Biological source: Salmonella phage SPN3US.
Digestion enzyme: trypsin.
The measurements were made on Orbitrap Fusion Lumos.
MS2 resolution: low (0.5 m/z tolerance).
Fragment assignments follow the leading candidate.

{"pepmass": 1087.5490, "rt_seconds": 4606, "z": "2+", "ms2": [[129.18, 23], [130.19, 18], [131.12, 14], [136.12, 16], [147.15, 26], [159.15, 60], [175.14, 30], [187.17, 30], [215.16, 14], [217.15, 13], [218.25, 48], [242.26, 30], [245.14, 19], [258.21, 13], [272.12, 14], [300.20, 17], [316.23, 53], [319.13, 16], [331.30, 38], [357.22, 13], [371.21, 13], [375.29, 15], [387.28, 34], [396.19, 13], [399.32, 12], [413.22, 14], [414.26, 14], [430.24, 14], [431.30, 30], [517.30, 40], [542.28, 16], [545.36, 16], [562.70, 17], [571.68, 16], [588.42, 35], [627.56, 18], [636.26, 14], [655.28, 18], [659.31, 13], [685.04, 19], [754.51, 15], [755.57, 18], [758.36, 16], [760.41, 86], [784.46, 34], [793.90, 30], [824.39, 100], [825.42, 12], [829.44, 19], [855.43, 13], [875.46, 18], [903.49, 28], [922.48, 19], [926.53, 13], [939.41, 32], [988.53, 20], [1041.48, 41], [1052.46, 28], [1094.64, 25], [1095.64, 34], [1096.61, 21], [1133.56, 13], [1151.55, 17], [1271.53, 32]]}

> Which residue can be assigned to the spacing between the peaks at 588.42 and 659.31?
It works out to 70.89, which fits alanine (A) (residue mass 71.04).

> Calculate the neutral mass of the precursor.
2173.083 Da, calculated as (m/z − 1.00728) × 2.

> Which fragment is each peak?
- 129.18: a1 or y1-H2O
- 147.15: y1
- 159.15: immonium W
- 218.25: y2
- 331.30: y3
- 396.19: b3-NH3
- 413.22: b3
- 517.30: y4
- 542.28: b4
- 588.42: y5
- 655.28: b5
- 659.31: y6
- 685.04: b12++
- 758.36: b13++
- 760.41: y14++
- 784.46: b6
- 793.90: b14++
- 829.44: b15++
- 855.43: b7
- 903.49: y8
- 922.48: b16++
- 926.53: b8
- 1041.48: b9
- 1133.56: y10
- 1271.53: b11

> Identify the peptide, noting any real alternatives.
RQQEIEAADTEPFAAWLAK
Probability: 99%

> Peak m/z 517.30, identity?
m/z 517.30: y4, the last 4 residues (WLAK), charge 1+.

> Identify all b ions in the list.
b3, b4, b5, b6, b7, b8, b9, b11, b12, b13, b14, b15 and b16.

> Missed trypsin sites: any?
Count: 1. Location: after R1.